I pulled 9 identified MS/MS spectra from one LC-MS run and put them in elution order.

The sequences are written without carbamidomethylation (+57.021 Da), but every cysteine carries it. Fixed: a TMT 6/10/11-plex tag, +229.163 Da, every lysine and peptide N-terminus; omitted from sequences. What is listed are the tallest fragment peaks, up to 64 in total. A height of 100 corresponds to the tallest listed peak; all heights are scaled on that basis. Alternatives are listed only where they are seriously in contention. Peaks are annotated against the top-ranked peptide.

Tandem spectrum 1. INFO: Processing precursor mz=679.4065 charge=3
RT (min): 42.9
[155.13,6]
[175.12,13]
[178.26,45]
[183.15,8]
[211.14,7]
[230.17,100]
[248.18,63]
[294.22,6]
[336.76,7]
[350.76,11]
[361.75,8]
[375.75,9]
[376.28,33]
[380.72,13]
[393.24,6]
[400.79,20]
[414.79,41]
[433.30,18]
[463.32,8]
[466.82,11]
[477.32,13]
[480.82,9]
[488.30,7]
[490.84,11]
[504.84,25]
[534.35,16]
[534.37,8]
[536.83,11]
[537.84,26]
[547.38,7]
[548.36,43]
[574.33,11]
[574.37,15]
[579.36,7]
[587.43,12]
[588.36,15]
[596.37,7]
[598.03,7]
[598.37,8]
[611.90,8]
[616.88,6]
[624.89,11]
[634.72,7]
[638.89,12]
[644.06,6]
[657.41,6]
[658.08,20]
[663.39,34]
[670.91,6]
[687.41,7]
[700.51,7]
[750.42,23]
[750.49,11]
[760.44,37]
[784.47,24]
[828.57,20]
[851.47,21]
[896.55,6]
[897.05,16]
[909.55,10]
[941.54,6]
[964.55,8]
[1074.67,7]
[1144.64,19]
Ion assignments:
230.17 intact tag
294.22 b1 2+
350.76 b2 2+
376.28 y1
414.79 b3 2+
433.30 y2
463.32 b4 2+
534.35 y3
536.83 b5 2+
587.43 b1
658.08 precursor-CH4SO 3+
663.39 y4
687.41 b8 2+
700.51 b2
750.42 y5
828.57 b3
851.47 y6
964.55 y7
1144.64 y9-CH4SO
Possible peptides: {"KLQPM(+15.99)ITSETGK": "high"}
Precursor error: +1.0 ppm
Bond coverage: 11 of 11
Precursor neutral mass: 2035.198 Da

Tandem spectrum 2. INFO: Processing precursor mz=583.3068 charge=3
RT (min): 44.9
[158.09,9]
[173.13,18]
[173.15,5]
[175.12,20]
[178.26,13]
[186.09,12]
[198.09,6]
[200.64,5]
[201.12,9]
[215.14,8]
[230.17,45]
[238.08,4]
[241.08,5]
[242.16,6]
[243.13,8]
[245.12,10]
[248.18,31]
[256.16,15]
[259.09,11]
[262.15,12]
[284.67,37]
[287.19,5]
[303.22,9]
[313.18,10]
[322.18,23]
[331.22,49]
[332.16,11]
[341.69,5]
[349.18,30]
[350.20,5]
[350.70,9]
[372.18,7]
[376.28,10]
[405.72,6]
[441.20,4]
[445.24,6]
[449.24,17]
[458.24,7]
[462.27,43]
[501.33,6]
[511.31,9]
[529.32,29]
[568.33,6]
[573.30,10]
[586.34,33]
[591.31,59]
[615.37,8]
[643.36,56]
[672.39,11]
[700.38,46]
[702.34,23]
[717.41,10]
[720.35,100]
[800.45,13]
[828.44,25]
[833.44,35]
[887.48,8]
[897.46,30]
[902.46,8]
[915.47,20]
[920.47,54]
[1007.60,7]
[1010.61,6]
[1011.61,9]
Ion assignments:
158.09 y1-NH3
173.13 internal-SL-CO
175.12 y1
186.09 internal-GQ
201.12 internal-SL
215.14 internal-LE-CO
230.17 intact tag
241.08 internal-EE-H2O
243.13 internal-LE
245.12 y2-NH3
259.09 internal-EE
262.15 y2
303.22 a1
331.22 b1
332.16 y3-NH3
349.18 y3
372.18 internal-LEE
445.24 y4-NH3
462.27 y4
501.33 a3
511.31 b3-H2O
529.32 b3
568.33 b4-H2O
573.30 y5-H2O
586.34 b4
591.31 y5
615.37 a5
643.36 b5
672.39 a6
700.38 b6
702.34 y6-H2O
720.35 y6
800.45 a7
828.44 b7
833.44 y7
887.48 a8
897.46 b8-H2O
902.46 y8-H2O
915.47 b8
920.47 y8
Possible peptides: {"TPTGGGQSLEELSSR": "high"}
Precursor error: +2.0 ppm
Bond coverage: 13 of 14
Precursor neutral mass: 1746.899 Da

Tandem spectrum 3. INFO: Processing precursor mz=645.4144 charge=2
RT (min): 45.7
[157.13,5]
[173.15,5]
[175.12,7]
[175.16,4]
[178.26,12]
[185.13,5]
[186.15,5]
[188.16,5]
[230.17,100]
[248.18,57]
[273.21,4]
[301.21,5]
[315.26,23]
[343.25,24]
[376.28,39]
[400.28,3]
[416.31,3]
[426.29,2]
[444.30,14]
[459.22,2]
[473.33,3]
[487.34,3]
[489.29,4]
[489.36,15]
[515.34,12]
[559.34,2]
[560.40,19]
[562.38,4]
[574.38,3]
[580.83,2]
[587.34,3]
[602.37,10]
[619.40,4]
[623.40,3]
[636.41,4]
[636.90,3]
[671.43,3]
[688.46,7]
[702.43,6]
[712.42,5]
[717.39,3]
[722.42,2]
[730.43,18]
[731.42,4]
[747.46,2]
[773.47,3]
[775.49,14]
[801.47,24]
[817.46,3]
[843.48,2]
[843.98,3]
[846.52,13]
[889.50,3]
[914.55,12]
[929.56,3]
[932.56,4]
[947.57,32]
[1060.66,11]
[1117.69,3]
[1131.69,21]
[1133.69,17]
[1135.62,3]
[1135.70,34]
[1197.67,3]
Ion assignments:
157.13 internal-AL-CO
185.13 internal-AL
230.17 intact tag
315.26 a1
343.25 b1
376.28 y1
416.31 a2
426.29 b2-H2O
444.30 b2
487.34 a3
489.36 y2
515.34 b3
560.40 y3
574.38 a4
602.37 b4
636.41 precursor-H2O 2+
636.90 precursor-NH3 2+
671.43 y4-NH3
688.46 y4
702.43 a5
712.42 b5-H2O
730.43 b5
773.47 a6
775.49 y5
801.47 b6
846.52 y6
914.55 b7
929.56 y7-H2O
947.57 y7
Possible peptides: {"ITASQALK": "high"}
Precursor error: +1.7 ppm
Bond coverage: 7 of 7
Precursor neutral mass: 1288.814 Da

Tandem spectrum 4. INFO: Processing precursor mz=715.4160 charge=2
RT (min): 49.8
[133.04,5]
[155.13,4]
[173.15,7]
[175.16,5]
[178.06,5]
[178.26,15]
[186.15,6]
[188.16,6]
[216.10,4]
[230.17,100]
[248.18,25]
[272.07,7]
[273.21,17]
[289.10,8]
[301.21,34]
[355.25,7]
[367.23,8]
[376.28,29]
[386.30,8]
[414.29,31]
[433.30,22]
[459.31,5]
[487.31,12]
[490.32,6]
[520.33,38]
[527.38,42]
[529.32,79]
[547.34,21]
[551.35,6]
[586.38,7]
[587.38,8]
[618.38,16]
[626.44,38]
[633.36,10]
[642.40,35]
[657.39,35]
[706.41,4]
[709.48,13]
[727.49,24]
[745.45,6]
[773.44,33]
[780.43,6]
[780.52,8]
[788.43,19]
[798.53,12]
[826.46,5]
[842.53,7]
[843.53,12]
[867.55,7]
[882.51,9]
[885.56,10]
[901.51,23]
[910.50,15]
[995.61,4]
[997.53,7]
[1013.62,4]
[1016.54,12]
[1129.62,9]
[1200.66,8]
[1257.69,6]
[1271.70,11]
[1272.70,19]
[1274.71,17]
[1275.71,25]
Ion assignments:
230.17 intact tag
273.21 a1
301.21 b1
376.28 y1
386.30 a2
414.29 b2
433.30 y2
520.33 y3
529.32 b3
642.40 b4
657.39 y4
706.41 precursor-H2O 2+
745.45 a5
773.44 b5
788.43 y5
882.51 a6
901.51 y6
910.50 b6
997.53 b7
1016.54 y7
1129.62 y8
Possible peptides: {"ALDLMHSGK": "high"}
Precursor error: +0.7 ppm
Bond coverage: 8 of 8
Precursor neutral mass: 1428.817 Da
Probable second peptide in the scan: ALLVTASQCQQPAGNK, 3+, precursor 715.40. Ions: y2 490.32, b3 527.38, y3 547.34, y4 618.38, b4 626.44, b5 727.49, b6 798.53, b7 885.56, b8 1013.62

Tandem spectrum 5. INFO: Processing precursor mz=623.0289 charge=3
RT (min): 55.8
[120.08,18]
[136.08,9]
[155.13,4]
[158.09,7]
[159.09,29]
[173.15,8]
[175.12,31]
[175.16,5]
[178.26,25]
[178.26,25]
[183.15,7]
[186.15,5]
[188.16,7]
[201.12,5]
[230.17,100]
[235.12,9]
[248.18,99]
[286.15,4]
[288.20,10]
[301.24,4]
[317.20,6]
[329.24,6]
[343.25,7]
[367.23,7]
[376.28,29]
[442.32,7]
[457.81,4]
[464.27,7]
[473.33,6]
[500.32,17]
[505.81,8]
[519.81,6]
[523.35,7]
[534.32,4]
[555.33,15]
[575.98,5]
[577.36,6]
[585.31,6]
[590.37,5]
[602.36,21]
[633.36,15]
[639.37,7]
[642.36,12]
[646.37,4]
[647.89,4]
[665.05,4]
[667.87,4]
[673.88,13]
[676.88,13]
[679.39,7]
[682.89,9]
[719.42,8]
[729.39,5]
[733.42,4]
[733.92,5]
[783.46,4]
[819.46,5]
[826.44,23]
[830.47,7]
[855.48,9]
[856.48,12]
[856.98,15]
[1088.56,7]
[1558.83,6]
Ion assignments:
120.08 Imm-F
158.09 y1-NH3
175.12 y1
230.17 intact tag
286.15 y2-NH3
317.20 b1
464.27 b2
577.36 b3
602.36 y5
633.36 b7 2+
646.37 b4-H2O
667.87 b8-H2O 2+
676.88 b8 2+
733.42 b9 2+
733.92 b9 2+ M+1
Possible peptides: {"SFLSEKDSLVQR": "high"}
Precursor error: +1.7 ppm
Bond coverage: 7 of 11
Precursor neutral mass: 1866.065 Da

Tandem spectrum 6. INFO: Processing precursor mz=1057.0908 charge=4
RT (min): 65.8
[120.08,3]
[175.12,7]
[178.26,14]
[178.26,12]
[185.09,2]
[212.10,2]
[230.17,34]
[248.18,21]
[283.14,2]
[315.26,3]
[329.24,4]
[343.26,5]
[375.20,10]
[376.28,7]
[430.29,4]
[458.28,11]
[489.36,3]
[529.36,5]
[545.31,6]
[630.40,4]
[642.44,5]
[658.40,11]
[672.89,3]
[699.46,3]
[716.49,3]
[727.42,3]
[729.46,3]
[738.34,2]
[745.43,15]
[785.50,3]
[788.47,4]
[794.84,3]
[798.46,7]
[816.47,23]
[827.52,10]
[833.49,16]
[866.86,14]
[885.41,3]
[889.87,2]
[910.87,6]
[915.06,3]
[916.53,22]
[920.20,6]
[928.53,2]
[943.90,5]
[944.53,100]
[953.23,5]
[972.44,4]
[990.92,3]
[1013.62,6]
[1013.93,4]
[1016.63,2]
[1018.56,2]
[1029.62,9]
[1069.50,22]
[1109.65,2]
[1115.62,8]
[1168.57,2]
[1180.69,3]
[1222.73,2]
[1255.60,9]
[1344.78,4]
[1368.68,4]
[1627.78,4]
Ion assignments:
120.08 Imm-F
175.12 y1
230.17 intact tag
315.26 a1
343.26 b1
375.20 y3
729.46 b11 3+
738.34 y6
794.84 b13 3+
866.86 b15 3+
885.41 y7
915.06 b10 2+
920.20 b16 3+
953.23 b17 3+
972.44 y8
990.92 b18 3+
1069.50 y9
1168.57 y10
1255.60 y11
1368.68 y12
1627.78 y14
Possible peptides: {"LKETAENNLKKPVTDCVISVPSFFTDAER": "high"}
Precursor error: +1.5 ppm
Bond coverage: 15 of 28
Precursor neutral mass: 4224.334 Da

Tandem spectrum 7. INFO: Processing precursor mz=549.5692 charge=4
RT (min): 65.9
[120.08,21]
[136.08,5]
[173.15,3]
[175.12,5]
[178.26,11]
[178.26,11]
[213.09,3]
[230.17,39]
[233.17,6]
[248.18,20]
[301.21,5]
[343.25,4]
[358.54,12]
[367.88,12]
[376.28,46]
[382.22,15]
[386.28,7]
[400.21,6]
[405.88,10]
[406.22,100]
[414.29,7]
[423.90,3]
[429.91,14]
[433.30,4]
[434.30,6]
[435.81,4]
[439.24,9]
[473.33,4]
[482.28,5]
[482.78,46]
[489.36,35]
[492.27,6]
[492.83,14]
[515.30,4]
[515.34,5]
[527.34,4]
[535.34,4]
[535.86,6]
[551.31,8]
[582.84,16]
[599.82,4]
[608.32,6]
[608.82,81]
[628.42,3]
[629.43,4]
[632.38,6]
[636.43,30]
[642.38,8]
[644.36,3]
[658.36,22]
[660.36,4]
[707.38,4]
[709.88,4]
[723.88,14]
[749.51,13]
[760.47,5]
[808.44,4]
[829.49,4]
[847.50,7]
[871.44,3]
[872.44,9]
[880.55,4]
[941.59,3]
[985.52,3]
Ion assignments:
120.08 Imm-F
230.17 intact tag
367.88 b5 3+
376.28 y1
406.22 b6 3+
439.24 b7 3+
482.78 b4 2+
489.36 y2
492.27 b2
551.31 b5 2+
599.82 b6-H2O 2+
608.82 b6 2+
636.43 y3
658.36 b7 2+
723.88 b8 2+
749.51 y4
880.55 y5
Possible peptides: {"FDKDHDVMLFLK": "high"}
Precursor error: +2.2 ppm
Bond coverage: 9 of 11
Precursor neutral mass: 2194.248 Da

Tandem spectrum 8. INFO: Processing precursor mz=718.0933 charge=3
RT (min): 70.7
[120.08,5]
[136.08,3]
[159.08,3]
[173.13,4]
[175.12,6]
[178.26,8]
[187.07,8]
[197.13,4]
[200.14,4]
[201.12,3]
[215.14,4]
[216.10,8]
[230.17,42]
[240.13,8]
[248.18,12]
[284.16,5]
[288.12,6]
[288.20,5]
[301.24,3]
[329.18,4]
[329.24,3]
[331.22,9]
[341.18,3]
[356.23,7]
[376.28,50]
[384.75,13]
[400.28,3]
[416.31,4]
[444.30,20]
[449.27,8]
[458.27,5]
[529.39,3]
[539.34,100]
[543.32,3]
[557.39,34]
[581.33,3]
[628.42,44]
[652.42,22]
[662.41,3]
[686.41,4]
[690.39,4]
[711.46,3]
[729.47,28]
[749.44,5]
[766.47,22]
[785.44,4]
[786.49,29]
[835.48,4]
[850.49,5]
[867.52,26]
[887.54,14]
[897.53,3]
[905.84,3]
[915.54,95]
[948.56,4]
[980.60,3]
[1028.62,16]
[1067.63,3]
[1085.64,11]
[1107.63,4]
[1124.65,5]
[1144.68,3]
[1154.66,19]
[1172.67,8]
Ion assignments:
136.08 Imm-Y
159.08 internal-TG
173.13 internal-SL-CO
187.07 internal-GE
197.13 internal-LT-H2O
201.12 internal-SL
215.14 internal-LT
216.10 internal-TN
230.17 intact tag
288.12 internal-TGE
329.18 internal-LTN
331.22 b1
376.28 y1
416.31 a2
444.30 b2
529.39 a3
539.34 y2
557.39 b3
628.42 b4
652.42 y3
711.46 b5-H2O
729.47 b5
749.44 y4-NH3
766.47 y4
786.49 b6
850.49 y5-NH3
867.52 y5
887.54 a7
897.53 b7-H2O
915.54 b7
980.60 y6
1028.62 b8
1067.63 y7
1085.64 b9
1107.63 y8-NH3
1124.65 y8
1144.68 a10
1154.66 b10-H2O
1172.67 b10
Possible peptides: {"TILATGELGSLTNIYK": "high"}
Precursor error: +1.1 ppm
Bond coverage: 15 of 15
Precursor neutral mass: 2151.258 Da

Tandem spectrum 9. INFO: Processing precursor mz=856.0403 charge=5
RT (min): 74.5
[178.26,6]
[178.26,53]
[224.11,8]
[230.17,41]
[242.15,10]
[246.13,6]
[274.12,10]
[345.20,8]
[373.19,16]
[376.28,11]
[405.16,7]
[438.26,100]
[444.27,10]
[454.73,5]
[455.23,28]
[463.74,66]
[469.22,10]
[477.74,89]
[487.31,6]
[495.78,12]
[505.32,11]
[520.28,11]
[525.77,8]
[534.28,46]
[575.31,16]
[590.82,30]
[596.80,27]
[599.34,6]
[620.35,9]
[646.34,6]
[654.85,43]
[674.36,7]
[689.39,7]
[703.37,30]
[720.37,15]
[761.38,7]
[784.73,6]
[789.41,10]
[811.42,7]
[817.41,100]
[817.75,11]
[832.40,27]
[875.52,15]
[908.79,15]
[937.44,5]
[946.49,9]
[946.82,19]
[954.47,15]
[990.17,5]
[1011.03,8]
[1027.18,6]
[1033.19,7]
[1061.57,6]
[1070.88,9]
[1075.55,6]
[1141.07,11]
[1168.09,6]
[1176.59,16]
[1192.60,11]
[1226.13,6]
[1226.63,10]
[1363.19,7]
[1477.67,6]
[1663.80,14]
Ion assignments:
230.17 intact tag
242.15 internal-LQ
246.13 internal-LC-CO
274.12 internal-LC
345.20 b1
373.19 internal-LQM
376.28 y1
405.16 internal-MLC
438.26 y5 2+
444.27 b2
469.22 b6-NH3 2+
477.74 b6 2+
487.31 y2-H2O
495.78 y6 2+
505.32 y2
525.77 b7-NH3 2+
534.28 b7 2+
575.31 b3
590.82 b8 2+
596.80 y8 2+
620.35 y3
646.34 b9-NH3 2+
654.85 b9 2+
674.36 y14 3+
689.39 internal-AMEK
703.37 b4
720.37 b10 2+
784.73 y17 3+
789.41 a5
817.41 b5
817.75 y18 3+
832.40 y13 2+
875.52 y5
908.79 y20 3+
937.44 b6-NH3
946.49 y21 3+
946.82 y21 3+ M+1
954.47 b6
990.17 y22 3+
1011.03 y14 2+
1075.55 y15 2+
1141.07 y16 2+
1168.09 y17-NH3 2+
1176.59 y17 2+
1192.60 y8
1226.13 y18 2+
1226.63 y18 2+ M+1
1663.80 y13
Possible peptides: {"DVMQNHLLQMLCLVAMEKPASTDSDDVRDEK": "high"}
Precursor error: +0.8 ppm
Bond coverage: 23 of 30
Precursor neutral mass: 4275.165 Da

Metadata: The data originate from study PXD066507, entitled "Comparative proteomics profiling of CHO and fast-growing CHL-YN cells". Sample: Cricetulus griseus. Experimental condition: tmt channels: CHO-K1-IgG cells, CHL-YN-IgG cells, lung tissue (triplicates); fraction: 24. Enzyme used for proteolysis: trypsin. Tandem mass spectra were obtained on Orbitrap Fusion Lumos by means of HCD fragmentation.